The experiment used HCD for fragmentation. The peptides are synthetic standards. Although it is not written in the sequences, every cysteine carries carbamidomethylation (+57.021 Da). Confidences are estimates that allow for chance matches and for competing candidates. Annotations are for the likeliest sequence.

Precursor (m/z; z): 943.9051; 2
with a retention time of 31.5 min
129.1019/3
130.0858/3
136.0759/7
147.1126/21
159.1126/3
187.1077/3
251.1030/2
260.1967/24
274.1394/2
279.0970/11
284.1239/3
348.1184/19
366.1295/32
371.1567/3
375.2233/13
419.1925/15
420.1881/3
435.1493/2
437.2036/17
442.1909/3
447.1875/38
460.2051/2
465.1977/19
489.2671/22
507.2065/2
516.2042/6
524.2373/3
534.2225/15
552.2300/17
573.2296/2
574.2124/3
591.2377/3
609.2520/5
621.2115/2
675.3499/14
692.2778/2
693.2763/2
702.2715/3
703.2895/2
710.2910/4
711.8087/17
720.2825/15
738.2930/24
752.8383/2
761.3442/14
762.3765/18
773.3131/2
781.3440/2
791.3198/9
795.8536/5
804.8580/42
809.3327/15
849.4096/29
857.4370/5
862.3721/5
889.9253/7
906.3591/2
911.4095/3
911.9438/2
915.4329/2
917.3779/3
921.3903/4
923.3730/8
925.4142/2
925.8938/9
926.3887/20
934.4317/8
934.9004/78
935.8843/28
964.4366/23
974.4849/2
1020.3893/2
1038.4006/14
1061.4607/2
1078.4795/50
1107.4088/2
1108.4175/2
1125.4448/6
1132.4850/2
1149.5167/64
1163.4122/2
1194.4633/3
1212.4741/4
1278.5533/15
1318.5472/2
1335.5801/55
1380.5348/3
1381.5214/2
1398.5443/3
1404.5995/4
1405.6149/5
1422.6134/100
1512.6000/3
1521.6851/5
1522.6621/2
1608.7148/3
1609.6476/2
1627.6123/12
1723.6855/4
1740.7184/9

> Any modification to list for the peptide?
Negative.

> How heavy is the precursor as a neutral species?
(m/z − 1.00728) × 2 = 1885.796 Da.

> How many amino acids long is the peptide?
The peptide is 17 residues long.

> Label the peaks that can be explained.
  147.1126 y1
  260.1967 y2
  375.2233 y3
  489.2671 y4
  675.3499 y5
  762.3765 y6
  849.4096 y7
  964.4366 y8
  1078.4795 y9
  1149.5167 y10
  1278.5533 y11
  1335.5801 y12
  1422.6134 y13
  711.8087 y13++
  1521.6851 y14
  761.3442 y14++
  1608.7148 y15
  804.8580 y15++
  862.3721 y16++
  279.0970 b2
  366.1295 b3
  465.1977 b4
  552.2300 b5
  609.2520 b6
  738.2930 b7
  809.3327 b8
  923.3730 b9
  1038.4006 b10
  1212.4741 b12
  1398.5443 b13
  1512.6000 b14
  1627.6123 b15
  129.1019 y1-H2O
  130.0858 y1-NH3
  1061.4607 y9-NH3
  1132.4850 y10-NH3
  1318.5472 y12-NH3
  1404.5995 y13-H2O
  752.8383 y14-NH3++
  795.8536 y15-H2O++
  348.1184 b3-H2O
  447.1875 b4-H2O
  534.2225 b5-H2O
  591.2377 b6-H2O
  720.2825 b7-H2O
  791.3198 b8-H2O
  1020.3893 b10-H2O
  1194.4633 b12-H2O
  1380.5348 b13-H2O
  1381.5214 b13-NH3
  1723.6855 b16-NH3
  251.1030 a2
  437.2036 a4
  524.2373 a5
  934.9004 parent-H2O++
  159.1126 internal-SV-CO
  187.1077 internal-SV
  274.1394 internal-SVS
  136.0759 immonium Y
  1405.6149 y13-H2O M+1

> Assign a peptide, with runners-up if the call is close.
YDSVSGEANDSSWNDIK, high, 99%

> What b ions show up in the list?
b2, b3, b4, b5, b6, b7, b8, b9, b10, b12, b13, b14 and b15.

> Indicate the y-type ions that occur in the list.
y1, y2, y3, y4, y5, y6, y7, y8, y9, y10, y11, y12, y13, y14, y15 and y16.

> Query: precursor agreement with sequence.
The error is -0.5 ppm relative to the theoretical m/z of 943.9056.